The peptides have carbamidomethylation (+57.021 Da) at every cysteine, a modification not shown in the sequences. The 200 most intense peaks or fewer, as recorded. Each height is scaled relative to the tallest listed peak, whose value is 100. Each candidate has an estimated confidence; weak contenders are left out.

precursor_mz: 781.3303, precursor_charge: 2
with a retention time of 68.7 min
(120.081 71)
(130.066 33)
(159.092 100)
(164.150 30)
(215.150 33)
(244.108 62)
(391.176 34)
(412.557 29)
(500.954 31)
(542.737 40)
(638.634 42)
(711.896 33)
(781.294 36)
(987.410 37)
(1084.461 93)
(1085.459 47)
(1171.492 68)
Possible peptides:
1. WGFSPFEGDGN(deam)GYK - 0.75
Peak labels: 120.081 Imm-F, 159.092 Imm-W, 244.108 b2, 391.176 b3, 542.737 y10²⁺, 987.410 y9, 1084.461 y10, 1085.459 y10+i, 1171.492 y11

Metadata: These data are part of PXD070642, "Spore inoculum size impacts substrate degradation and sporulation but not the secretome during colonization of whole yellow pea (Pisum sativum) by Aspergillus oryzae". Organisms in this study: Lathyrus oleraceus and Aspergillus oryzae RIB40. The study asks how spore inoculum size affects solid-state fermentation of whole yellow pea by Aspergillus oryzae, grown for 7 days. Aqueous extracts of colonized peas from different inoculum sizes were compared by secretome proteomics, alongside enzyme assays, colonization, biomass loss and sporulation. Sample details: material: aqueous extract of colonized pea; time: 7 days; medium: whole yellow pea (solid-state fermentation). enzyme=trypsin. Instrument = Orbitrap Exploris 480.